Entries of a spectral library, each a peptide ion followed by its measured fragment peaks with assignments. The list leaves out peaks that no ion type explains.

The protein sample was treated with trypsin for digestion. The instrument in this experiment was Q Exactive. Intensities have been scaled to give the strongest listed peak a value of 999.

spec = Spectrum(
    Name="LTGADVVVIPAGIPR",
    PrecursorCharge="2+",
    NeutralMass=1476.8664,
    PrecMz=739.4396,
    mz=[159.08,187.14,197.13,199.14,215.14,226.12,230.11,244.09,254.15,255.15,272.17,339.20,343.16,345.14,440.21,458.22,539.28,557.29,593.34,610.37,723.45,822.52,921.59,1020.66,1135.68,1263.74],
    intensity=[99,211,129,82,200,111,105,150,251,235,220,166,118,316,105,129,117,85,85,999,485,942,815,255,213,121],
    assignment=["int(TG)","a(2)","b(2)-H2O","int(VV)","b(2)","int(PAG)","int(TGA)","int(GAD)","b(3)-H2O","y(2)-NH3","y(2)","int(IPAG)","int(GADV)","int(TGAD)","b(5)-H2O","b(5)","b(6)-H2O","b(6)","y(6)-NH3","y(6)","y(7)","y(8)","y(9)","y(10)","y(11)","y(13)"]
)
Match probability: 99%